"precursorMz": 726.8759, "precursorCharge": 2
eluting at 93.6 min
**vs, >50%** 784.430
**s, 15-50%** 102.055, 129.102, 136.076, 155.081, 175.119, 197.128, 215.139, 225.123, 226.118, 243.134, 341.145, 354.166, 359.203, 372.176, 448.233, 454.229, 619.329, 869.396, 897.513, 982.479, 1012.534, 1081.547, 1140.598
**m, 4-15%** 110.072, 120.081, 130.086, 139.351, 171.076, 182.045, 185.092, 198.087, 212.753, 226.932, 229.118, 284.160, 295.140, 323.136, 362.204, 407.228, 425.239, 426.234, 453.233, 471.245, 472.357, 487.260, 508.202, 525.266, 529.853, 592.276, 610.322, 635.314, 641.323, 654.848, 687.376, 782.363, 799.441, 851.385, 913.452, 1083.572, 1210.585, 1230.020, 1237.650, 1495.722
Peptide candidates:
1. GSAPGADLPSLQPSR (prob. 99%)
Modifications: none
Error: +0.3 ppm
Explained intensity: 43%
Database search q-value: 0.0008
Protein: SH3 and multiple ankyrin repeat domains protein 3 (SHANK3, Q9BYB0)
Protein positions: 1112-1126
Residues the ladder does not order: G1-S2, S10-L11, P13-S14
Fragment assignments: 175.119 y1 | 198.087 b3-H2O | 226.118 internal APG | 295.140 b4-H2O | 341.145 internal PGAD | 359.203 y3 | 426.234 internal PSLQ | 454.229 internal PGADL | 487.260 y4 | 610.322 y12-H2O 2+ | 619.329 y12 2+ | 654.848 y13 2+ | 687.376 y6 | 784.430 y7 | 897.513 y8 | 1012.534 y9 | 1083.572 y10 | 1140.598 y11 | 1237.650 y12

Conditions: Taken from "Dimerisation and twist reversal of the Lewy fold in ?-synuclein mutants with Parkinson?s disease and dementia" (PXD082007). Organism: Homo sapiens. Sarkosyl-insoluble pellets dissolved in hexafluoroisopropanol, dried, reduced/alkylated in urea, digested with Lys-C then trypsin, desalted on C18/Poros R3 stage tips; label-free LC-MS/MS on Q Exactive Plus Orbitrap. Sample details: material: brain; extract: sarkosyl-insoluble fraction; clinical group: Parkinson's disease; method: label-free LC-MS/MS, Q Exactive Plus. The digest was prepared with trypsin. The method of fragmentation was HCD.